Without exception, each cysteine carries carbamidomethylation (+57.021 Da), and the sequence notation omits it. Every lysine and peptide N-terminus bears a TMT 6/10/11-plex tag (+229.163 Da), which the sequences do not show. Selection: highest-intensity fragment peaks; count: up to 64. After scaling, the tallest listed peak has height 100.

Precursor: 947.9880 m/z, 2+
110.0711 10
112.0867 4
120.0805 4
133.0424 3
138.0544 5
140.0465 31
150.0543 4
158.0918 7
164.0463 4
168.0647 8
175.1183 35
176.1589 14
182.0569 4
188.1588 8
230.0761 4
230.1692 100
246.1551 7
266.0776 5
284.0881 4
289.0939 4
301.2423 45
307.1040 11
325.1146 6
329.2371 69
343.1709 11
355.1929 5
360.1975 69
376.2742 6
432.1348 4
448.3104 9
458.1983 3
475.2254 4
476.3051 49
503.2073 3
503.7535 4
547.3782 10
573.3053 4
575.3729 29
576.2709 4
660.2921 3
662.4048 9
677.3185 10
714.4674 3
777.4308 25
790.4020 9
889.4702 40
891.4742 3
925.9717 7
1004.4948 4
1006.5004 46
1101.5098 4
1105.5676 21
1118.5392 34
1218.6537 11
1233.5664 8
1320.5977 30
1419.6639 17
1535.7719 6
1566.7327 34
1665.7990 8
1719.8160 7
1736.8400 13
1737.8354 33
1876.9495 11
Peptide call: VFVSDNDVITTDNAR [high]
Modified residues: only the fixed ones; Molecular formula: C78[13C]4H132N21[15N]O29; Calculated monoisotopic mass: 1893.9635 Da; Precursor mass error: -1.1 ppm; Protein: Nucleoredoxin (NEMVEDRAFT_v1g184789, A7S2B8); Position in protein: 384-398
What each peak is: 230.17 is tag ion; 360.20 is y3; 329.24 is b1; 476.31 is b2; 1006.50 is b7; 301.24 is a1; 889.47 is y8; 175.12 is y1; 1566.73 is y14; 1118.54 is y10; 1320.60 is y12; 575.37 is b3; 777.43 is b5; 1105.57 is b8; 1419.66 is y13; 1218.65 is b9; 343.17 is y3-NH3; 677.32 is y6; 547.38 is a3; 448.31 is a2; 790.40 is y7; 662.40 is b4; 1233.57 is y11; 158.09 is y1-NH3; 246.16 is y2; 1535.77 is b12; 112.09 is imm. R-NH3; 1004.49 is y9; 432.13 is int(SDND); 475.23 is y4; 230.08 is int(DN); 120.08 is imm. F; 1101.51 is y10-NH3; 576.27 is y5; 660.29 is y6-NH3; 891.47 is b6; 458.20 is y4-NH3

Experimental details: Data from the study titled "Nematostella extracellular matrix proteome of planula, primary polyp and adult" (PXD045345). The sample material stems from Nematostella vectensis. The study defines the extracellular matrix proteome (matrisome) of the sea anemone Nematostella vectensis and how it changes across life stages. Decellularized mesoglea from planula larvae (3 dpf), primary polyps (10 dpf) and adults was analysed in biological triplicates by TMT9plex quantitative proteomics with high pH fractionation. Enzyme: trypsin. Which instrument? Q Exactive.